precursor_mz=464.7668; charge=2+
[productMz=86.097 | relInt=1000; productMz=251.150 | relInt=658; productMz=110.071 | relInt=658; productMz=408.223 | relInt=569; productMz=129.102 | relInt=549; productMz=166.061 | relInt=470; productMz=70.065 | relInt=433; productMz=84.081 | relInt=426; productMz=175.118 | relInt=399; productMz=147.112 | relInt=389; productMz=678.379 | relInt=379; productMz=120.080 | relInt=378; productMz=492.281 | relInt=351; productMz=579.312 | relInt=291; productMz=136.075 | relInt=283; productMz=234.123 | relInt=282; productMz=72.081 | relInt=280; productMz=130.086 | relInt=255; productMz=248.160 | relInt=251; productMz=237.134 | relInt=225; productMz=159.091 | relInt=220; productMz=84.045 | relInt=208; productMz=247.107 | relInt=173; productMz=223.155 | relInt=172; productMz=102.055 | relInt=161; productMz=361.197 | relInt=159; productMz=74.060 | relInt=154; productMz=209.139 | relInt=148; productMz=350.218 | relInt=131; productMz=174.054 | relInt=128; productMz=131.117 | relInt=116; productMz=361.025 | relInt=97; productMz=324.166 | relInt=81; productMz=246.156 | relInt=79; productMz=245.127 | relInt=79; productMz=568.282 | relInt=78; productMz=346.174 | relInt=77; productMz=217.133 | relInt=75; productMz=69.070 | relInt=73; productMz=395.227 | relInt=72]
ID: IHVSPFTK
How sure: confident, 99%
Matched intensity: 73% | Source protein: Guanylate cyclase (MEDL_48996, A0A8S3TZ56) | Organism: Mytilus edulis | Precursor neutral mass: 927.519 Da | Residues the ladder does not order: none
Peak annotations:
* 70.065 = imm. P
* 72.081 = imm. V
* 74.060 = imm. T
* 84.081 = imm. K-NH3
* 86.097 = imm. L/I
* 110.071 = imm. H
* 120.080 = imm. F
* 129.102 = y1-H2O
* 130.086 = y1-NH3
* 147.112 = y1
* 209.139 = int HV-CO
* 217.133 = int PF-CO
* 223.155 = a2
* 237.134 = int HV
* 245.127 = int PF
* 248.160 = y2
* 251.150 = b2
* 324.166 = int HVS
* 346.174 = int PFT
* 350.218 = b3
* 395.227 = y3
* 408.223 = y7++
* 492.281 = y4
* 579.312 = y5
* 678.379 = y6

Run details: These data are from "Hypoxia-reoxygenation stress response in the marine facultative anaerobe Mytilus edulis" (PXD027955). The sample originates from Mytilus edulis. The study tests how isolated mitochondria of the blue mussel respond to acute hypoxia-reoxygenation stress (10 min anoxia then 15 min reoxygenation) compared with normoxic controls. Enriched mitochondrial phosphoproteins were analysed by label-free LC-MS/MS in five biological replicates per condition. Recorded for this sample: material: digestive gland mitochondria; extract: phosphoprotein enrichment; treatment: normoxic control. Digestion protease: trypsin. The instrument used was Q Exactive.